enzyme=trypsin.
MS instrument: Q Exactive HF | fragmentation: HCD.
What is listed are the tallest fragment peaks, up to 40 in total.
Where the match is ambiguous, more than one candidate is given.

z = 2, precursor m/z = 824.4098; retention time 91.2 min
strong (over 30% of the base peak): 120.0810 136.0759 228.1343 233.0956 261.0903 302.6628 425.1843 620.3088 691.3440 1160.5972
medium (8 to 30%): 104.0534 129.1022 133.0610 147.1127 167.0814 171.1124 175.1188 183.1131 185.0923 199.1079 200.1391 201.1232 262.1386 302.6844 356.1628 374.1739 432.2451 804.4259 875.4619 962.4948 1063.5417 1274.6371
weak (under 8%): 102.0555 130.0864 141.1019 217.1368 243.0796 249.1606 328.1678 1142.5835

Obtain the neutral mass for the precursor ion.
1646.805 Da, i.e. (m/z − 1.00728) × 2.

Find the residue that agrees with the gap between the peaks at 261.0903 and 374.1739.
Delta = 113.0836; match: leucine or isoleucine (L/I) (residue mass 113.0841).

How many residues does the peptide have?
16 residues in total.

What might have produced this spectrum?
#1 EMLNPTSAIAGMGLDK | secure

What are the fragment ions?
102.0555 a1; 104.0534 imm(M); 129.1022 y1-H2O; 130.0864 y1-NH3; 147.1127 y1; 171.1124 int(GL); 199.1079 int(PT); 200.1391 int(LN-CO); 228.1343 int(LN); 233.0956 a2; 243.0796 b2-H2O; 261.0903 b2; 262.1386 y2; 356.1628 b3-H2O; 374.1739 b3; 432.2451 y4; 620.3088 y6; 691.3440 y7; 804.4259 y8; 875.4619 y9; 962.4948 y10; 1063.5417 y11; 1142.5835 y12-H2O; 1160.5972 y12; 1274.6371 y13

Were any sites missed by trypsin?
No site was missed.